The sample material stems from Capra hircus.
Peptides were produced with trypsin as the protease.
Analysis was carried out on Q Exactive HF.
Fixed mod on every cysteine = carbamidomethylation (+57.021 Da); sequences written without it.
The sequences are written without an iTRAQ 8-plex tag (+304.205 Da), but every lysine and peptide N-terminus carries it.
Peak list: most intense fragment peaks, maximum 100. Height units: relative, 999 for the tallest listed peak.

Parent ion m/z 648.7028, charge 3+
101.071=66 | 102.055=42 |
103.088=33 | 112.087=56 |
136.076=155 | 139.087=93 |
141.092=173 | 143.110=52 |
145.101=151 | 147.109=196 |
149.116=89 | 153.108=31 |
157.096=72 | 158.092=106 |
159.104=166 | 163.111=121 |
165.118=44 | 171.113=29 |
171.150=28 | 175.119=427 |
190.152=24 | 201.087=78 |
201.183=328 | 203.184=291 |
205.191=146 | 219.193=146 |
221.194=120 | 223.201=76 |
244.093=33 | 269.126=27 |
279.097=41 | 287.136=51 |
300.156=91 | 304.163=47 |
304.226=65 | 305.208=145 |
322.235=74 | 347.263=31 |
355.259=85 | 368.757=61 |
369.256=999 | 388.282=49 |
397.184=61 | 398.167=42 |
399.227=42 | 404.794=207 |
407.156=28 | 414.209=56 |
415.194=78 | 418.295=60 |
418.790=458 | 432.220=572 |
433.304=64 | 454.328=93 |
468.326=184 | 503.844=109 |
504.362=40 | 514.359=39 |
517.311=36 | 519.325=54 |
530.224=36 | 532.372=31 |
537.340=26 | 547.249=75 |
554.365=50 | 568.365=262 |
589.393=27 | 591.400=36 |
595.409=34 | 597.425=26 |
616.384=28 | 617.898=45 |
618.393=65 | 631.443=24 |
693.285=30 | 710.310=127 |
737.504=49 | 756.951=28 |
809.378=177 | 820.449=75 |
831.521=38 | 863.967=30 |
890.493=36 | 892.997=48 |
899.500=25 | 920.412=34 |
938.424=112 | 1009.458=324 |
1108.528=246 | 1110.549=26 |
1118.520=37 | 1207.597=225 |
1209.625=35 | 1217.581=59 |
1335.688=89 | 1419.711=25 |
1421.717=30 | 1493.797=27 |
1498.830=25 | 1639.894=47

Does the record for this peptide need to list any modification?
None to report.

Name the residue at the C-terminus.
Arginine, written R.

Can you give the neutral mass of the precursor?
Subtract 1.00728 from the m/z and multiply the result by 3: 1943.087 Da.

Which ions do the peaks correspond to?
- 101.071: Q immonium
- 102.055: E immonium
- 112.087: R-NH3 immonium
- 136.076: Y immonium
- 158.092: y1-NH3
- 171.113: internal VA
- 175.119: y1
- 201.087: internal AE
- 244.093: internal DQ
- 279.097: internal YD
- 287.136: y2-NH3
- 300.156: internal VAE
- 304.163: y2
- 369.256: b1(2+)
- 399.227: internal VVAE
- 407.156: internal YDQ
- 414.209: y3-H2O
- 415.194: y3-NH3
- 418.790: b2(2+)
- 432.220: y3
- 468.326: b3(2+)
- 503.844: b4(2+)
- 530.224: y4-NH3
- 547.249: y4
- 568.365: b5(2+)
- 617.898: b6(2+)
- 693.285: y5-NH3
- 710.310: y5
- 737.504: b1
- 756.951: b8(2+)
- 809.378: y6
- 920.412: y7-H2O
- 938.424: y7
- 1009.458: y8
- 1108.528: y9
- 1207.597: y10

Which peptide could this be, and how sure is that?
1. KVVAEVYDQER (99%)

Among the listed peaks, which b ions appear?
b1, b2, b3, b4, b5, b6 and b8.

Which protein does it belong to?
Poly(U)-binding-splicing factor PUF60 (PUF60, A0A452DN67), residues 583 to 593; it is shared, with other genes numbering 1.

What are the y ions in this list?
y1, y2, y3, y4, y5, y6, y7, y8, y9 and y10.